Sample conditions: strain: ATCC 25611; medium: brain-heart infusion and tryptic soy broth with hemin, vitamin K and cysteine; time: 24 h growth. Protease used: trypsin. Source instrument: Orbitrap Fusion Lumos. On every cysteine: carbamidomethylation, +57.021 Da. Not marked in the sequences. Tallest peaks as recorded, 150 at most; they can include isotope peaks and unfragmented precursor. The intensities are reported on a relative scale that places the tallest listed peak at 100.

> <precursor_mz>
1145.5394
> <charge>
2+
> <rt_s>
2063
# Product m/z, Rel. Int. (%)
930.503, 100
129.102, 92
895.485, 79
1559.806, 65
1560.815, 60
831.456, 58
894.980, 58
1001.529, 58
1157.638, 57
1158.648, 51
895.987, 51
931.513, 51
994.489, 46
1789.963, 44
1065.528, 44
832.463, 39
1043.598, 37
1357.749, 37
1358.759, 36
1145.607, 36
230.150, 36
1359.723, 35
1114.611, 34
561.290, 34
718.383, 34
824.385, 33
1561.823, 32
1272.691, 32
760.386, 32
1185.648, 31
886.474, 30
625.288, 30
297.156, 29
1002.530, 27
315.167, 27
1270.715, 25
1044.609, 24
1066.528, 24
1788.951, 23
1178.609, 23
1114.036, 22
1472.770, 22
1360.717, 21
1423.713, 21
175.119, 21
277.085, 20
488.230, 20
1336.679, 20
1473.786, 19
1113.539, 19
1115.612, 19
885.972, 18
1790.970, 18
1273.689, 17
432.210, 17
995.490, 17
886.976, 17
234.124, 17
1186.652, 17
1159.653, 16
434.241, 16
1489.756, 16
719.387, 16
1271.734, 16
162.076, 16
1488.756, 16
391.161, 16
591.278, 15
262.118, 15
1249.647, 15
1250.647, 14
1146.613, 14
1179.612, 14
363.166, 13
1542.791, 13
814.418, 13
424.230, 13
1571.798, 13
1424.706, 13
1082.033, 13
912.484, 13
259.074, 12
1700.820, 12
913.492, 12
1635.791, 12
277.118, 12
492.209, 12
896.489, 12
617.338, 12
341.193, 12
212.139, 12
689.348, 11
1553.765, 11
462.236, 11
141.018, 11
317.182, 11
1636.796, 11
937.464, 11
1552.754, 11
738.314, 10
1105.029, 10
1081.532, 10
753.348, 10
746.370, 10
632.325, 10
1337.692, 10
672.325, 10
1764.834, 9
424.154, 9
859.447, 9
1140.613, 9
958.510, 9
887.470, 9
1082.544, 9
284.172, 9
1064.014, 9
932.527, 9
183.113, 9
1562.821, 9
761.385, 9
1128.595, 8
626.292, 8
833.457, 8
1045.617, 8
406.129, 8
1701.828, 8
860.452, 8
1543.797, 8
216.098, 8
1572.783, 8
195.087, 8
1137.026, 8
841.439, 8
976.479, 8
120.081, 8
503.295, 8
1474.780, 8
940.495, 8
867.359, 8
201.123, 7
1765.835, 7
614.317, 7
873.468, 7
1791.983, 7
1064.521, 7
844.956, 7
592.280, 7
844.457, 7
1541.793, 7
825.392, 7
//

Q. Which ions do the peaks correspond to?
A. 284.172 is y2+ +HK; 341.193 is y3+ +G; 488.230 is y4+ +M(+15.99); 625.288 is y5+ +H; 753.348 is y6+ +Q; 824.385 is y7+ +A; 937.464 is y8+ +L; 994.489 is y9+ +G; 1065.528 is y10+ +A; 1178.609 is y11+ +L; 1249.647 is y12+ +A; 1336.679 is y13+ +S; 1423.713 is y14+ +S; 1552.754 is y15+ +E; 201.123 is b2+ +VT; 315.167 is b3+ +N; 462.236 is b4+ +F; 591.278 is b5+ +E; 738.314 is b6+ +M(+15.99); 867.359 is b7+ +E; 129.102 is y1-H2O+; 424.230 is y4-CH4SO+; 561.290 is y5-CH4SO+; 689.348 is y6-CH4SO+; 760.386 is y7-CH4SO+; 873.468 is y8-CH4SO+; 1001.529 is y10-CH4SO+; 1114.611 is y11-CH4SO+; 1185.648 is y12-CH4SO+; 1359.723 is y14-CH4SO+; 1488.756 is y15-CH4SO+; 1635.791 is y16-CH4SO+; 1764.834 is y17-CH4SO+; 183.113 is b2-H2O+; 297.156 is b3-H2O+; 434.241 is a4+; 1113.539 is precursor-CH4SO++; 1137.026 is precursor-NH3++; 363.166 is int. TNF; 391.161 is int. NFE; 406.129 is int. EM(+15.99)E; 424.154 is int. FEM(+15.99); 492.209 is int. TNFE; 120.081 is immonium F; 592.280 is b5+ 13C; 626.292 is y5+ 13C; 761.385 is y7-CH4SO+ 13C; 825.392 is y7+ 13C; 995.490 is y9+ 13C; 1002.530 is y10-CH4SO+ 13C; 1066.528 is y10+ 13C; 1114.036 is precursor-CH4SO++ 13C; 1115.612 is y11-CH4SO+ 13C; 1179.612 is y11+ 13C; 1186.652 is y12-CH4SO+ 13C; 1250.647 is y12+ 13C; 1337.692 is y13+ 13C; 1360.717 is y14-CH4SO+ 13C; 1424.706 is y14+ 13C; 1489.756 is y15-CH4SO+ 13C; 1553.765 is y15+ 13C; 1636.796 is y16-CH4SO+ 13C; 1765.835 is y17-CH4SO+ 13C

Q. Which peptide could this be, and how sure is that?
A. VTNFEM(+15.99)ESSALAGLAQHM(+15.99)GHK
How sure: 0.90
Not ruled out: n/a

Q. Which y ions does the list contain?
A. y2, y3, y4, y5, y6, y7, y8, y9, y10, y11, y12, y13, y14 and y15.

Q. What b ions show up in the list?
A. b2, b3, b4, b5, b6 and b7.